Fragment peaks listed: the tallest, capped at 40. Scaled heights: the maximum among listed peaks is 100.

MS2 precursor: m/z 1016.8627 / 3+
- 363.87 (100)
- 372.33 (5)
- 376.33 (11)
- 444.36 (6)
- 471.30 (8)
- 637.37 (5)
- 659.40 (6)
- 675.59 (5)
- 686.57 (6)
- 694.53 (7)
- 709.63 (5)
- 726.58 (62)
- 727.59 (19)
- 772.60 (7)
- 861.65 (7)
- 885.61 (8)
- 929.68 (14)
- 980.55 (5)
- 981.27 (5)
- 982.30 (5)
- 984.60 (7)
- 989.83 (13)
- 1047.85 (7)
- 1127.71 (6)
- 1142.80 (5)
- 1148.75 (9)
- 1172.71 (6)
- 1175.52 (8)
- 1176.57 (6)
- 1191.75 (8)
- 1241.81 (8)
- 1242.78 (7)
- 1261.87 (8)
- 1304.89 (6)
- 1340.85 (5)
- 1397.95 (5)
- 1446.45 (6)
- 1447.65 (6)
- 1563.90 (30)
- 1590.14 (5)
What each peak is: 363.87 (y4²⁺); 376.33 (y1); 637.37 (b3); 709.63 (y4-NH3); 726.58 (y4); 727.59 (y4 iso1); 772.60 (a4); 929.68 (b5 or y15²⁺); 1142.80 (y8); 1191.75 (b7); 1241.81 (y9); 1242.78 (y9 iso1); 1304.89 (b8); 1340.85 (y10); 1397.95 (y11)
Possible peptides:
1. [TMT6plex]-FMEYEM[Oxidation]DLTFVGVVGMLDPPRK[TMT6plex] [70%]
2. [TMT6plex]-FM[Oxidation]EYEMDLTFVGVVGMLDPPRK[TMT6plex] [15%]
Precursor neutral mass: 3047.566 Da

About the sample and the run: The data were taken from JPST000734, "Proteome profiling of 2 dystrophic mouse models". Source species: Mus musculus. Conditions of this sample: strain: C57BL/6 background; material: tibialis anterior muscle; health: mixed: healthy and Duchenne muscular dystrophy models; time: 80 weeks of age; multiplexed genotypes: wild type, mdx, mdx52 (3 mice each). The protease here was trypsin. The instrument was Q Exactive, and the fragmentation method was CID. Fragment masses are of low resolution, good to about 0.5 m/z.